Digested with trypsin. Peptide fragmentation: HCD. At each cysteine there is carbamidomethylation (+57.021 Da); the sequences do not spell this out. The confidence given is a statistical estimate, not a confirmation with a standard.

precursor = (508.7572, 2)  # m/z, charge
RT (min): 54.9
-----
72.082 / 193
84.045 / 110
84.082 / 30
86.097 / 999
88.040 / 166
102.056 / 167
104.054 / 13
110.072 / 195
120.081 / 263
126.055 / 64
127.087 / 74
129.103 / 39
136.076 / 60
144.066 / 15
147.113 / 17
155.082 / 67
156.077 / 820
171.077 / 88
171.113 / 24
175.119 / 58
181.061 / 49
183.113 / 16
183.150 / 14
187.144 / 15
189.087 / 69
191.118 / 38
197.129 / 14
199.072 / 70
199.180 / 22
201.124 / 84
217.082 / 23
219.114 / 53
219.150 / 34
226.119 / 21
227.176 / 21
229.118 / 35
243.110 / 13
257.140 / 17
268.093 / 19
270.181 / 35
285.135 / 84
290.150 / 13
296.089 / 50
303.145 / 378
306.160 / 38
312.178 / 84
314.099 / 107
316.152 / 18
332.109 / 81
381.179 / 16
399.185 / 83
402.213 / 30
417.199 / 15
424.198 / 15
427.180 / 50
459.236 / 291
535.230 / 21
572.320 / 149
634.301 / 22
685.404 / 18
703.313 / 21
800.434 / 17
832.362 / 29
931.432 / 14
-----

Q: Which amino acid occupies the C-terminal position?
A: H, that is, histidine.

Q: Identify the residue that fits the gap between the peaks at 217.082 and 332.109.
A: Observed difference: 115.027. Matching residue: aspartate (D). Residue mass: 115.027.

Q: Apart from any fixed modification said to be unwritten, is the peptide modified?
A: No, none to report.

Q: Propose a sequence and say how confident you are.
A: ESDLLGVFH (very high, 99%)

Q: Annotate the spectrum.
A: Imm-V at 72.08; Imm-E-H2O at 84.05; Imm-L/I at 86.10; Imm-D at 88.04; a1 at 102.06; Imm-H at 110.07; Imm-F at 120.08; y1 at 156.08; LG internal at 171.11; a2 at 189.09; b2-H2O at 199.07; LL-CO internal at 199.18; DL-CO internal at 201.12; b2 at 217.08; LL internal at 227.18; DL internal at 229.12; LGV internal at 270.18; y2-H2O at 285.14; y2 at 303.15; b3-H2O at 314.10; SDL internal at 316.15; b3 at 332.11; y3 at 402.21; b4-H2O at 427.18; y4 at 459.24; y5 at 572.32; y6 at 685.40; y7 at 800.43

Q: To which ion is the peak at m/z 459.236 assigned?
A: Identity of m/z 459.236: y4 - the last 4 residues (GVFH), charge 1+.

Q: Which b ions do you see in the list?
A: b2 and b3.